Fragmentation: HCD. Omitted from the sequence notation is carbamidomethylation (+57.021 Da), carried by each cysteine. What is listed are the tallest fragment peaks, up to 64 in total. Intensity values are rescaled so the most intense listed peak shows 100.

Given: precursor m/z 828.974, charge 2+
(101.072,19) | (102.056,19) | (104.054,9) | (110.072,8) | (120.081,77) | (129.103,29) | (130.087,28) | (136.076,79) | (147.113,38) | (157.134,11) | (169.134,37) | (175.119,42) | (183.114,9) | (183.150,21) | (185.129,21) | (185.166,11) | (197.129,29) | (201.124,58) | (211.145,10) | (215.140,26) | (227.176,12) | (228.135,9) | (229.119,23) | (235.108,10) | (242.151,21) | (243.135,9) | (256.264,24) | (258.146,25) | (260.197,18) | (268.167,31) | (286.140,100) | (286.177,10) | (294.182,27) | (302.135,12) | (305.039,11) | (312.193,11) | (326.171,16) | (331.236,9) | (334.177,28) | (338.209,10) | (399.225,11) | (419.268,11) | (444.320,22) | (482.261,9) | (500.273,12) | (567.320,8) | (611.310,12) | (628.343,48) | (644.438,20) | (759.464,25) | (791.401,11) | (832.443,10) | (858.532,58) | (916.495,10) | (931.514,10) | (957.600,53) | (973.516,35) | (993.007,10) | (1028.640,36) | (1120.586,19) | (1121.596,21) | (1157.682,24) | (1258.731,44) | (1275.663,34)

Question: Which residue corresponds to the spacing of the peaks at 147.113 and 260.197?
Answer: A difference of 113.084 is observed; it matches leucine or isoleucine (L/I), residue mass 113.084.

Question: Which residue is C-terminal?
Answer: It is lysine (K).

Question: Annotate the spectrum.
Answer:
- y1, 147.113
- y2, 260.197
- y3, 331.236
- y4, 444.320
- y6, 644.438
- y7, 759.464
- y8, 858.532
- y9, 957.600
- y10, 1028.640
- y11, 1157.682
- y12, 1258.731
- b3, 286.140
- b4, 399.225
- b5, 500.273
- y1-18, 129.103
- y1-17, 130.087
- b5-18, 482.261
- b6-18, 611.310
- a3, 258.146
- int. TEA, 302.135
- Imm-E, 102.056

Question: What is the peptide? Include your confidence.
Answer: ADVLTEAVVDSILAIK, probability 99%

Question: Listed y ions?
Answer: y1, y2, y3, y4, y6, y7, y8, y9, y10, y11 and y12.